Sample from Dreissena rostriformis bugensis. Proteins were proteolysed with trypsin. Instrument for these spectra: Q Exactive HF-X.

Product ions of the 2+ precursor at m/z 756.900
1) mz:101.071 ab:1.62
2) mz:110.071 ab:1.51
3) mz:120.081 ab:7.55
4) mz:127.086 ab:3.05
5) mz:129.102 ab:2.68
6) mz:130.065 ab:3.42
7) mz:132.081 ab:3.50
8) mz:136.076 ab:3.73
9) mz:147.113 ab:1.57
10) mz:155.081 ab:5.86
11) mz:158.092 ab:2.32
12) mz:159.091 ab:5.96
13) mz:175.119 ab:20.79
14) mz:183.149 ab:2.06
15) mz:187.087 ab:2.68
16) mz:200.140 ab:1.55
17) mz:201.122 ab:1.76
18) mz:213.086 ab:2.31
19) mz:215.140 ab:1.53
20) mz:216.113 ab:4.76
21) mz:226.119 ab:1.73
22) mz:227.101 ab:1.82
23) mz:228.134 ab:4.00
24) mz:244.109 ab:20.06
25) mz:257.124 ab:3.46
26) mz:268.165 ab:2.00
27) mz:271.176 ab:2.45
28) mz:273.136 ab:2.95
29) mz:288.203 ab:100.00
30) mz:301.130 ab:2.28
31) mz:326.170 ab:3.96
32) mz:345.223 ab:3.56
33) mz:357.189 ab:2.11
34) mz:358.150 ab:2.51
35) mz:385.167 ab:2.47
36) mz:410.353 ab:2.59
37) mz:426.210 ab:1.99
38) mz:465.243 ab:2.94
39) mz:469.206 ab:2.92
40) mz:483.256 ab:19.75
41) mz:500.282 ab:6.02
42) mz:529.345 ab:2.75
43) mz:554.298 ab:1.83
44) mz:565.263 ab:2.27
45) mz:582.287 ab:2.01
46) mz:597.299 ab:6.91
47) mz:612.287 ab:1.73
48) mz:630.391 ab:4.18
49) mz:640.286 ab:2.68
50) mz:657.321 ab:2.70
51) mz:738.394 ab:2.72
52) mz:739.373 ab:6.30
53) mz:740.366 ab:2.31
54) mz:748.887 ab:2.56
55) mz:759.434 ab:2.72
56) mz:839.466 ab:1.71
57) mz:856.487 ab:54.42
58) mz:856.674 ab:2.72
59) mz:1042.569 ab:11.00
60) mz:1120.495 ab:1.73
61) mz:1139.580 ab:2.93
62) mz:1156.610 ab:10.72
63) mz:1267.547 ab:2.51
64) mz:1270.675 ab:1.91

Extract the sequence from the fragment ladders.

At charge 2+, a precursor m/z of 756.900 gives a neutral mass of 1511.785 Da.

With water plus a proton (19.018) as the starting point, the y ladder from the C-terminus reads:
y1 175.119: +156.101 = R
y2 288.203: +113.084 = L/I
y3 345.223: +57.020 = G
y5 529.345: +184.122 = a gap (could be A + L/I, in either order)
y6 630.391: +101.046 = T
y7 759.434: +129.043 = E
y8 856.487: +97.053 = P
y9 1042.569: +186.082 = W
y10 1156.610: +114.041 = N
Between the last y ion and the whole peptide (MH+): 356.18 = a stretch of undetermined residues

b ladder, starting at 1.007 for a proton, read from the N-terminus:
b2 244.109: +243.102 = a gap (could be D + Q, or E + N, or G + W, in either order)
b3 357.189: +113.080 = L/I
b5 657.321: +300.132 = a gap (could be H + Y, or N + W, in either order)

These steps get as far as [gap 243.102]LNWPET[gap 184.122]GLR, leaving the gaps open. Read L as L or I.

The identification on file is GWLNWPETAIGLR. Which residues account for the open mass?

243.102 = GW (calculated 243.101)
184.122 = AI (calculated 184.121)
The whole peptide comes to 1511.788 Da, against 1511.785 measured.

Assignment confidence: near certain, 99%
Assigned peaks: {"175.119": "y1", "288.203": "y2", "345.223": "y3", "529.345": "y5", "630.391": "y6", "759.434": "y7", "856.487": "y8", "1042.569": "y9", "1156.610": "y10", "244.109": "b2", "357.189": "b3", "657.321": "b5", "158.092": "y1-NH3", "271.176": "y2-NH3", "839.466": "y8-NH3", "1139.580": "y10-NH3", "640.286": "b5-NH3", "216.113": "a2", "200.140": "int(LN-CO)", "227.101": "int(PE)", "228.134": "int(LN)", "273.136": "int(NW-CO)", "301.130": "int(NW)", "159.091": "immonium W"}